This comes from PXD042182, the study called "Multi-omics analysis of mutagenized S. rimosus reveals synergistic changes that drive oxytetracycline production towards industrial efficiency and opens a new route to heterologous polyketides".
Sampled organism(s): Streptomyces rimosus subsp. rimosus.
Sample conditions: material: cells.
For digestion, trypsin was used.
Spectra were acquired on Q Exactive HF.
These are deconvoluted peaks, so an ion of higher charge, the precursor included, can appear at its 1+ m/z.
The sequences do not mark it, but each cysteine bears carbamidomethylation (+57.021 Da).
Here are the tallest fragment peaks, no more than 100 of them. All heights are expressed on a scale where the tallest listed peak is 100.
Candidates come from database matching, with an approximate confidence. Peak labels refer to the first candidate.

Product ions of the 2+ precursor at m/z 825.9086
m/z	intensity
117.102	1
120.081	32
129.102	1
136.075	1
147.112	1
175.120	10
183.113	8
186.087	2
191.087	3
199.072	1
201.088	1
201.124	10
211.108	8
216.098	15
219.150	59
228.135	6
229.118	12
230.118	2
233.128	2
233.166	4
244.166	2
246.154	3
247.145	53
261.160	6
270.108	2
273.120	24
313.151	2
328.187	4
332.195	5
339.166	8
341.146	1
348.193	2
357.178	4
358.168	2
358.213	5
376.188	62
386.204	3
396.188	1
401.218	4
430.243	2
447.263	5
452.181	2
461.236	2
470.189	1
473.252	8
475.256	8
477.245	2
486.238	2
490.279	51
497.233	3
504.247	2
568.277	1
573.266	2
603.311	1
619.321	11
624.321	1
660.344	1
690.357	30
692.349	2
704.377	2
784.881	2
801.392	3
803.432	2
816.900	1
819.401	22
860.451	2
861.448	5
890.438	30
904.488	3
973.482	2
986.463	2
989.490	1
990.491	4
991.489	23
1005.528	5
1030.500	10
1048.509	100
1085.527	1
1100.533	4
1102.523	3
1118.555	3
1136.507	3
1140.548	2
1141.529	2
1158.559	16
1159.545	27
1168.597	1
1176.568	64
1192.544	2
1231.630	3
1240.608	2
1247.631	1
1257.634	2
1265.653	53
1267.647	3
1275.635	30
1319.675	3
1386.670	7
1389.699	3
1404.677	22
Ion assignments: {"immonium F": 120.08, "y(1)": 175.12, "int. QG": 186.09, "int. AE": 201.09, "int. VE-CO": 201.12, "int. VE-H2O": 211.11, "a(2)": 219.15, "int. VQ": 228.14, "int. VE": 229.12, "y(2)": 246.15, "b(2)": 247.15, "int. VEV": 328.19, "int. EVQ-H2O": 339.17, "a(3)": 348.19, "int. EVQ": 357.18, "b(3)": 376.19, "int. VQGT": 386.20, "a(4)": 447.26, "y(4)-NH3": 473.25, "b(4)": 475.26, "y(4)": 490.28, "b(5)": 603.31, "y(5)": 619.32, "y(6)": 690.36, "y(7)-H2O": 801.39, "precursor-H2O++": 816.90, "y(7)": 819.40, "y(8)": 890.44, "y(9)-H2O": 973.48, "y(9)": 991.49, "y(10)-H2O": 1030.50, "y(10)": 1048.51, "y(11)-H2O": 1158.56, "y(11)-NH3": 1159.55, "y(11)": 1176.57, "y(12)-H2O": 1257.63, "y(12)": 1275.64, "y(13)-H2O": 1386.67, "y(13)": 1404.68}
Proposed peptide: FVEVQGTAEAEPFAR 0.99
Mods: none; Molecular formula: C74H111N19O24; Error: -1.4 ppm; Share of listed intensity explained: 76%; Bond coverage: 12 of 14; Source protein: Ribonuclease PH (rph, A0ABY3Z7U2); Position in protein: 200-214; Neutral mass: 1649.803 Da; Stretches of unproven order: F1-V2, P12-F13